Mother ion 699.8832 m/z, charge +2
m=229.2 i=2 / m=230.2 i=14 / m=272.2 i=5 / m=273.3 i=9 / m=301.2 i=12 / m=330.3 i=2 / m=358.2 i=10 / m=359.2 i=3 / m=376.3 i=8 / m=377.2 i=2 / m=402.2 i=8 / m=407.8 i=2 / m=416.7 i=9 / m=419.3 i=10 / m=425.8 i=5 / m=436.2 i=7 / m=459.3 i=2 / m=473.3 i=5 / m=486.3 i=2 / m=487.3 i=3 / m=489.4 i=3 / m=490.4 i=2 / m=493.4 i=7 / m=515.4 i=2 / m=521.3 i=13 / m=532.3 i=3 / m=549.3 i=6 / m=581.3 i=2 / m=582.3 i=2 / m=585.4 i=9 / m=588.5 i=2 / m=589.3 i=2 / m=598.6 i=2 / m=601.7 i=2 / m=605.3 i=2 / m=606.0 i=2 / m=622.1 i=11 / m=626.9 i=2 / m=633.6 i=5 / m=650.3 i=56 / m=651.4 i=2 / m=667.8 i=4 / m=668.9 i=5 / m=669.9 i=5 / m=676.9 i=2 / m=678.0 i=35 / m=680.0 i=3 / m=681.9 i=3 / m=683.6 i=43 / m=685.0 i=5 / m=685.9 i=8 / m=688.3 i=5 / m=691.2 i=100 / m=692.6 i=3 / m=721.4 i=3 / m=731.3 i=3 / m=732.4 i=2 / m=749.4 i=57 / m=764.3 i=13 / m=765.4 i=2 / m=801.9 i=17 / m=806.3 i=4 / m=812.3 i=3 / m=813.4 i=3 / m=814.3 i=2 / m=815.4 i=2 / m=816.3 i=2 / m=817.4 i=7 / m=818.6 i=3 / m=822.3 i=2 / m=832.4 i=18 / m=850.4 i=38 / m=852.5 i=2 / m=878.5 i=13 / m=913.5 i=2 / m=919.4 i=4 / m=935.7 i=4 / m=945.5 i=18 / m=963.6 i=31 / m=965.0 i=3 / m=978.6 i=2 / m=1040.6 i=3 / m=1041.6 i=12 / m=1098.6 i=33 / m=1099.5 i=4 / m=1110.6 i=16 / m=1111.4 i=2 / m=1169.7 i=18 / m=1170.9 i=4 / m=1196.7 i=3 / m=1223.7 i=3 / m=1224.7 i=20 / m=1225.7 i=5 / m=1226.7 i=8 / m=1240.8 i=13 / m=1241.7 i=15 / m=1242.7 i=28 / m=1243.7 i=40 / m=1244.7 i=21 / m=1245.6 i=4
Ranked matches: {"[TMT6plex]-AGYEVTIFNR": "high, 99%"}
Modifications: a TMT 6/10/11-plex tag on the N-terminus | Precursor mass error: +0.9 ppm | Explained intensity: 52% | Bond coverage: 8 of 9 | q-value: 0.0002 | Protein match: 2-hydroxy-3-oxopropionate reductase (PAPYR_5753, A0ABQ8UJZ9) | Protein positions: 28-37 | Species: Paratrimastix pyriformis | Precursor neutral mass: 1397.752 Da
What each peak is: 691.2 [prec-H2O 2+] | 749.4 [y6] | 650.3 [y5 or b4] | 850.4 [b6] | 1098.6 [y9] | 963.6 [b7] | 1224.7 [b9] | 832.4 [b6-H2O] | 945.5 [b7-H2O] | 1110.6 [b8] | 521.3 [b3] | 878.5 [y7] | 1041.6 [y8] | 301.2 [b1] | 419.3 [y3-NH3] | 358.2 [b2] | 273.3 [a1] | 436.2 [y3] | 493.4 [a3] | 549.3 [y4] | 272.2 [y2-NH3] | 1225.7 [b9 isotope] | 1099.5 [y9 isotope] | 721.4 [a5] | 1196.7 [a9] | 359.2 [b2 isotope] | 532.3 [y4-NH3] | 330.3 [a2]

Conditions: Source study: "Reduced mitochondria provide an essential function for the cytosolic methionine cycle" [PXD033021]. Species of origin: Paratrimastix pyriformis. Sample conditions: material: cells; tmt channels: differential centrifugation subcellular fractions (LOPIT). The peptides result from digestion with trypsin. The peptide ions were fragmented by CID; the mass spectrometer was Orbitrap Fusion. The fragment scans are low resolution (about ±0.5 m/z).